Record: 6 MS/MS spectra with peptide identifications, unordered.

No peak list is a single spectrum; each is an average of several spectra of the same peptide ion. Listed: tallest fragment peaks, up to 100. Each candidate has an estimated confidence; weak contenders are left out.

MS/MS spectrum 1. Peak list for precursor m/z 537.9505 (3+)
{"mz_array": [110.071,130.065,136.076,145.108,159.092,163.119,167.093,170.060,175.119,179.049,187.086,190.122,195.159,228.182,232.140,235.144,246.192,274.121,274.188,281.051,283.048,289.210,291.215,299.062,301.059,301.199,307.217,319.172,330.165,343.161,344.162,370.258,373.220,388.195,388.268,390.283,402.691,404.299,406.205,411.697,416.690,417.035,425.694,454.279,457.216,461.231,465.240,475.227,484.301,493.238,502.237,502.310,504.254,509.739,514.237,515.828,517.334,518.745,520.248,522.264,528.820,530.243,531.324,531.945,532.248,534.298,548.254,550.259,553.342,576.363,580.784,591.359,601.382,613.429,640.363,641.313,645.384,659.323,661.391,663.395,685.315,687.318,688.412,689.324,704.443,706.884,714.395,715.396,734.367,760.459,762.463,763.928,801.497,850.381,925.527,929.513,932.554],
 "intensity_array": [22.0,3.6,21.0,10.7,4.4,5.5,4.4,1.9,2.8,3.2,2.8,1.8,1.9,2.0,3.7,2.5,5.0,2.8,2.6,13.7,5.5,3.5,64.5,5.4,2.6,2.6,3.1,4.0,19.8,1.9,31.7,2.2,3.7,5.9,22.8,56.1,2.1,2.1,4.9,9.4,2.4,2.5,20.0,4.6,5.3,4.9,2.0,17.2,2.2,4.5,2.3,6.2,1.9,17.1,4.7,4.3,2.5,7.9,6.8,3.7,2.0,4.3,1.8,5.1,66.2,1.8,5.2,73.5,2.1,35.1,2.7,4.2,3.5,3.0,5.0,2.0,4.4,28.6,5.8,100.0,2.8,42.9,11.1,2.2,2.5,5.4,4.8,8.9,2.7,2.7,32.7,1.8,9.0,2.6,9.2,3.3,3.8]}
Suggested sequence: (+144.10)-SSSSGHYVSWVK(+144.10)
Est. probability: 99%
Order not fixed by the main ion series: none
Peak identities: imm(H) at 110.071, imm(Y) at 136.076, whole tag at 145.108, imm(W) at 159.092, b1 at 232.140, internal-SW at 274.121, y1-17 at 274.188, y1 at 291.215, b2 at 319.172, b6^2+ at 344.162, y5-17^2+ at 373.220, b3-18 at 388.195, y2 at 390.283, b3 at 406.205, b7-18^2+ at 416.690, b7^2+ at 425.694, internal-GHYV at 457.216, a4 at 465.240, b8^2+ at 475.227, b4 at 493.238, b9-18^2+ at 509.739, b9^2+ at 518.745, a5 at 522.264, parent-18^3+ at 531.945, b5-18 at 532.248, b5 at 550.259, y3 at 576.363, y4-18 at 645.384, a6 at 659.323, y4 at 663.395, b6 at 687.318, y5 at 762.463, b7 at 850.381, y6 at 925.527

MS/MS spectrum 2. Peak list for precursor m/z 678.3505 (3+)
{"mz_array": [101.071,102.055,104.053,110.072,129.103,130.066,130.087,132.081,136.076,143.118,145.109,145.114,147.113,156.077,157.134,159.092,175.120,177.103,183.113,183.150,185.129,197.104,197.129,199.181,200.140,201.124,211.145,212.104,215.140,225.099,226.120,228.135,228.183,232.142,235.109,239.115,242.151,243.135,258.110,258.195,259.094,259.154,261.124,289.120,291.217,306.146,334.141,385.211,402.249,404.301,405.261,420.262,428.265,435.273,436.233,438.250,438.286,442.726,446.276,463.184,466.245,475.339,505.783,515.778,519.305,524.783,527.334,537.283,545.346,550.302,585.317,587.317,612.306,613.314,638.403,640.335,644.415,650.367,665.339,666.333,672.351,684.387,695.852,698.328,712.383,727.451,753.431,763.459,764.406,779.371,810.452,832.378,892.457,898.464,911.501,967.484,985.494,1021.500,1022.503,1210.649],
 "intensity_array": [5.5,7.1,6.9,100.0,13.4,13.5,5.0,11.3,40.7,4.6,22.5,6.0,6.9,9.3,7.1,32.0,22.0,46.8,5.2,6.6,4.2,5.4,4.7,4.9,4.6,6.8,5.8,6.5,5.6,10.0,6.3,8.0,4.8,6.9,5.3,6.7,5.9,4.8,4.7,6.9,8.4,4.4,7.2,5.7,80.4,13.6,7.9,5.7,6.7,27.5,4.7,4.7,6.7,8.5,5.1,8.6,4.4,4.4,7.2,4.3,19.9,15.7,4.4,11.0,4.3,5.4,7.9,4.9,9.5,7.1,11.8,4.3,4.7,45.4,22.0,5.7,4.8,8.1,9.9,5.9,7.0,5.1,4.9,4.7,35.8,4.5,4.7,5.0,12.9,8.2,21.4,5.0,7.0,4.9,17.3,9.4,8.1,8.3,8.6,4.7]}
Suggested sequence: (+144.10)-SSFFVWSHTGDYAIK(+144.10)
Est. probability: 99%
Order not fixed by the main ion series: S2-F3
Peak identities: imm(H) at 110.072, imm(Y) at 136.076, whole tag at 145.109, internal-AI-28 at 157.134, imm(W) at 159.092, internal-AI at 185.129, internal-SH-28 at 197.104, internal-SH at 225.099, b1 at 232.142, internal-SF at 235.109, internal-HT at 239.115, y1 at 291.217, y2 at 404.301, a3 at 438.250, b3 at 466.245, y3 at 475.339, y8-18^2+ at 515.778, y8^2+ at 524.783, a4 at 585.317, b9^2+ at 612.306, b4 at 613.314, y4 at 638.403, parent-18^3+ at 672.351, a5 at 684.387, b11^2+ at 698.328, b5 at 712.383, y5 at 753.431, y6 at 810.452, y14-18^2+ at 892.457, b6 at 898.464, y7 at 911.501, b7-18 at 967.484, b7 at 985.494

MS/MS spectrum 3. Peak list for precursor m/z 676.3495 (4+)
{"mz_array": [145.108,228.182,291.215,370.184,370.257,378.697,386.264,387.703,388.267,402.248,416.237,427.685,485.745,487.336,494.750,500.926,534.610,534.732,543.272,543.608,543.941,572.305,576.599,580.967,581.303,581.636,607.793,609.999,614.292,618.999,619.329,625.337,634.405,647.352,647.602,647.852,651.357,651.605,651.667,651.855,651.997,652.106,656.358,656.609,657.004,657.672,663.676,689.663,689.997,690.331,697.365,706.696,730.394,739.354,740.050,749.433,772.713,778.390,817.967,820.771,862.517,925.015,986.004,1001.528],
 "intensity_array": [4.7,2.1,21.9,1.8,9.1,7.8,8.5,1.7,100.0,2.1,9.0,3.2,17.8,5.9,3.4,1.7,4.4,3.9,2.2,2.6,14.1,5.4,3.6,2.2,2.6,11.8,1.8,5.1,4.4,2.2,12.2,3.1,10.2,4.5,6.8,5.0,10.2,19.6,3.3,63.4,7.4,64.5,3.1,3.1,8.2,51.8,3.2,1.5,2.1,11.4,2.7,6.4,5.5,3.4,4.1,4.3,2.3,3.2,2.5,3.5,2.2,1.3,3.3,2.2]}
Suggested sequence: (+144.10)-RDS(+79.97)RDVDEEK(+144.10)ELLDFVPK(+144.10)
Est. probability: 99%
Order not fixed by the main ion series: R1-D2, S3-D5, V6-D7, E8-E11
Peak identities: whole tag at 145.108, y1 at 291.215, y2-18 at 370.257, b5-98^2+ at 378.697, y2 at 388.267, internal-EK(+144.10) at 402.248, b2 at 416.237, b5^2+ at 427.685, b7-98^2+ at 485.745, y3 at 487.336, b7^2+ at 534.732, b11^3+ at 576.599, b12^3+ at 614.292, y4 at 634.405, parent-98^4+ at 651.855, parent-98^4+ M+1 at 652.106, b14^3+ at 690.331, y5 at 749.433, y11^2+ at 817.967, y6 at 862.517, y13^2+ at 925.015, b14-98^2+ at 986.004

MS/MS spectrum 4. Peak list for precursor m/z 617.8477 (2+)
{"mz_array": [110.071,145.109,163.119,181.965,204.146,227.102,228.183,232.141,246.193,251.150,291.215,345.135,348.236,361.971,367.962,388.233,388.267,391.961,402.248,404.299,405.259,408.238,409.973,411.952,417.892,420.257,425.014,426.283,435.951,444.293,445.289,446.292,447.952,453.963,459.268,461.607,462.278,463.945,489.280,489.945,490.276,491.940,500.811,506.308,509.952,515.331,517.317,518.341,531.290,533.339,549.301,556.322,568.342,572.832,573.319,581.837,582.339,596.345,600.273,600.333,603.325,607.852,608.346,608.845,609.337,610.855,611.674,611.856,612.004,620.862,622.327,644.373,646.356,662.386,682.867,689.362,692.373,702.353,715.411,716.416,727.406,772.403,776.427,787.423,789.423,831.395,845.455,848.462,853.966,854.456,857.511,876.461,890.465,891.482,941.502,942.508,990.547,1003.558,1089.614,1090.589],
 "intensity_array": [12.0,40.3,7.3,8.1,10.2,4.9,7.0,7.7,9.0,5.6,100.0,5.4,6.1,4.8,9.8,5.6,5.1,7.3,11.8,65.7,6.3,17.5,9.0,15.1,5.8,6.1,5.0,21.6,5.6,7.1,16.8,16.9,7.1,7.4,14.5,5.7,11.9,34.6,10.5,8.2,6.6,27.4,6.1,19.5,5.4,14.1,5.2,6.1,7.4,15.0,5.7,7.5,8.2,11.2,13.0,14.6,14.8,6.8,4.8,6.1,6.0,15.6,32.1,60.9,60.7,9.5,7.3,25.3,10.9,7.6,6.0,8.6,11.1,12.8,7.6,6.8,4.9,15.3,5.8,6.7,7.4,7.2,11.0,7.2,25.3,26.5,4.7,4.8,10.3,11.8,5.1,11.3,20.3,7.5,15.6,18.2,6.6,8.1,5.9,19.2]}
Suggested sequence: (+144.10)-SINNEEIK(+144.10)
Est. probability: 99%
Order not fixed by the main ion series: none
Peak identities: whole tag at 145.109, a1 at 204.146, b1 at 232.141, y1 at 291.215, y2 at 404.299, b3 at 459.268, y3-18 at 515.331, y3 at 533.339, parent-18^2+ at 608.845, parent-17^2+ at 609.337, y4-18 at 644.373, y4 at 662.386, b5 at 702.353, y5 at 776.427, b6 at 831.395, y6 at 890.465, y6 M+1 at 891.482, y7 at 1003.558

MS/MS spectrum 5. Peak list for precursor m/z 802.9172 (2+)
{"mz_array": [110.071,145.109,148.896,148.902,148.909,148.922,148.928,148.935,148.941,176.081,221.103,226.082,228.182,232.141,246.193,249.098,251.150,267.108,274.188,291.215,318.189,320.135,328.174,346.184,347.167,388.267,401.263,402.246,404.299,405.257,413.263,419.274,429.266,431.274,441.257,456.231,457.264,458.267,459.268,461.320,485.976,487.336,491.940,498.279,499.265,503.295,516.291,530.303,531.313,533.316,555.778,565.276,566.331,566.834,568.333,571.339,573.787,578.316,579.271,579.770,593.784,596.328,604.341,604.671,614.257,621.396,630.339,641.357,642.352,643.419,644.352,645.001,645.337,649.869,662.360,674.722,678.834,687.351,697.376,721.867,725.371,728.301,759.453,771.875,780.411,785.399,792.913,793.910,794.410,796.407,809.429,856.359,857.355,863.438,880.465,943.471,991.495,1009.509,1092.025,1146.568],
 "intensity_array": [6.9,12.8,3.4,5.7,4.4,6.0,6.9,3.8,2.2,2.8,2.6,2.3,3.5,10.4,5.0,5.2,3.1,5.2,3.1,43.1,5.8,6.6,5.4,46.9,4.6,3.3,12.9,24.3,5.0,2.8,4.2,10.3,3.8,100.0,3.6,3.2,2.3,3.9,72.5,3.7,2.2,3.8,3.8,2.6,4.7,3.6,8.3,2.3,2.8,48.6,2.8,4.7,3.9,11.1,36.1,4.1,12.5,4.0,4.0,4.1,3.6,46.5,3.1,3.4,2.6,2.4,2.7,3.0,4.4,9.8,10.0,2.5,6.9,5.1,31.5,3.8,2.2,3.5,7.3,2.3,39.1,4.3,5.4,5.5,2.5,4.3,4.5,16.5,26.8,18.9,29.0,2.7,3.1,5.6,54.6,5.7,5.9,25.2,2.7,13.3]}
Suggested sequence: (+144.10)-SNIHEAFENQK(+144.10)
Est. probability: 99%
Order not fixed by the main ion series: none
Peak identities: imm(H) at 110.071, whole tag at 145.109, b1 at 232.141, internal-HE-18 at 249.098, internal-IH at 251.150, internal-HE at 267.108, y1-17 at 274.188, y1 at 291.215, a2 at 318.189, b2-18 at 328.174, b2 at 346.184, y2-18 at 401.263, y2-17 at 402.246, y2 at 419.274, a3 at 431.274, b3-18 at 441.257, b3 at 459.268, y3-17 at 516.291, y3 at 533.316, y8-17^2+ at 565.276, a4 at 568.333, y8^2+ at 573.787, b4-18 at 578.316, b9^2+ at 593.784, b4 at 596.328, y4-18 at 644.352, y4-17 at 645.337, y4 at 662.360, y10-17^2+ at 678.834, y10^2+ at 687.351, a5 at 697.376, b5 at 725.371, parent-18^2+ at 793.910, parent-17^2+ at 794.410, b6 at 796.407, y5 at 809.429, y6-17 at 863.438, y6 at 880.465, b7 at 943.471, y7-18 at 991.495, y7 at 1009.509, y8 at 1146.568

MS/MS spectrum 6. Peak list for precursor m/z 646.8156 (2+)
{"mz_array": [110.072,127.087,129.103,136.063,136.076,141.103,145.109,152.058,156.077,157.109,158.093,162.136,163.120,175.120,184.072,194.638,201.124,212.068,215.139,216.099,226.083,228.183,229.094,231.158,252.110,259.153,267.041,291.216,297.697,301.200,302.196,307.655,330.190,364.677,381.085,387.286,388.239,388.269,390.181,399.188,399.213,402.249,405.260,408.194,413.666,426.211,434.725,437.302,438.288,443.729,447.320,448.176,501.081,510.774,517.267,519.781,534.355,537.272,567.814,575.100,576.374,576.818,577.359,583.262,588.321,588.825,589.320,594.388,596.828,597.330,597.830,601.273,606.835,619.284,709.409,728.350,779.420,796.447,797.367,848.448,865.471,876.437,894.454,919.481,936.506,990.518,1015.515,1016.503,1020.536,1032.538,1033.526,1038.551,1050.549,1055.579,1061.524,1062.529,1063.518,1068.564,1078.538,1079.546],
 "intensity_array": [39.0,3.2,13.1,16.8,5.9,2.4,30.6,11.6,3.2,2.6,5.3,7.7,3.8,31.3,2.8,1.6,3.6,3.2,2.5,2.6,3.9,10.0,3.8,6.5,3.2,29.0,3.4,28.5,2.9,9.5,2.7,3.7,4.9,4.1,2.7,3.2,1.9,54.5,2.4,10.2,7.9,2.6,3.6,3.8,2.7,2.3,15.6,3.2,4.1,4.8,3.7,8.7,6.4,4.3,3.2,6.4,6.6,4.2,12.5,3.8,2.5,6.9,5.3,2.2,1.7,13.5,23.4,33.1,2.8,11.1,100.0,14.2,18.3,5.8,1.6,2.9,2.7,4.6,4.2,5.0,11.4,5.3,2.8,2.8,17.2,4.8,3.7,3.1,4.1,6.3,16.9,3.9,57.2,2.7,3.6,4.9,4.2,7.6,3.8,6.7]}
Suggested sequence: (+144.10)-NAS(+79.97)SDFK(+144.10)R
Est. probability: 98%
Order not fixed by the main ion series: none
Peak identities: whole tag at 145.109, y1-18 at 157.109, y1-17 at 158.093, y1 at 175.120, a1 at 231.158, b1 at 259.153, a2 at 302.196, b2 at 330.190, b3-98 at 399.213, y2 at 447.320, b7-98^2+ at 510.774, y3-18 at 576.374, y3-17 at 577.359, y3 at 594.388, parent-98^2+ at 597.830, b5-98 at 601.273, y4 at 709.409, y5-17 at 779.420, y5 at 796.447, y6-98 at 865.471, y7-98 at 936.506, b7-98 at 1020.536

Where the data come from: Material from Plasmodium falciparum was analysed. The peptide ions were fragmented by HCD.